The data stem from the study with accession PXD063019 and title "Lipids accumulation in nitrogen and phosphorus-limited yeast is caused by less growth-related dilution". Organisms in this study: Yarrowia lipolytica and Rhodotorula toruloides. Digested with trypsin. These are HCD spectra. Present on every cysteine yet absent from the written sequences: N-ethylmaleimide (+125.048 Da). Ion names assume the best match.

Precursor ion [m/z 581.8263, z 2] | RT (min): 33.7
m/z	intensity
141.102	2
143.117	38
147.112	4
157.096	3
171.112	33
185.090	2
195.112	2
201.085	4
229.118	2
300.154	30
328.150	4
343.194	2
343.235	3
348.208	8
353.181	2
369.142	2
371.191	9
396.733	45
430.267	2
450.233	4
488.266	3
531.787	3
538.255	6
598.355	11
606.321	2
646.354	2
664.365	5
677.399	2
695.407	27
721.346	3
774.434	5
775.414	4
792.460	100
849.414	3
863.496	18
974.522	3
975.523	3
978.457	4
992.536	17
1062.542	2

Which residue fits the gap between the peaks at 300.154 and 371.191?
Observed 71.037, residue mass 71.037, matched to alanine (A).

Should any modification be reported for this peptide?
No reportable modification.

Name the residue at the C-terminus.
Lysine (K)

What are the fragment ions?
147.112,y(1)
343.235,y(3)
430.267,y(4)
598.355,y(6)
695.407,y(7)
348.208,y(7)^2
792.460,y(8)
396.733,y(8)^2
863.496,y(9)
992.536,y(10)
171.112,b(2)
300.154,b(3)
371.191,b(4)
677.399,y(7)-H2O
974.522,y(10)-H2O
975.523,y(10)-NH3
488.266,y(10)-NH3^2
353.181,b(4)-H2O
450.233,b(5)-H2O
143.117,a(2)
157.096,int SP-CO
185.090,int SP
195.112,int PP
201.085,int EA
229.118,int VE

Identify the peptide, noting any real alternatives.
AVEAPPPASPVK
Estimated confidence: almost certain
Could also be: none

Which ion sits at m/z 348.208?
m/z 348.208 is due to y(7)^2, that is, the last 7 residues (PPASPVK), charge 2+.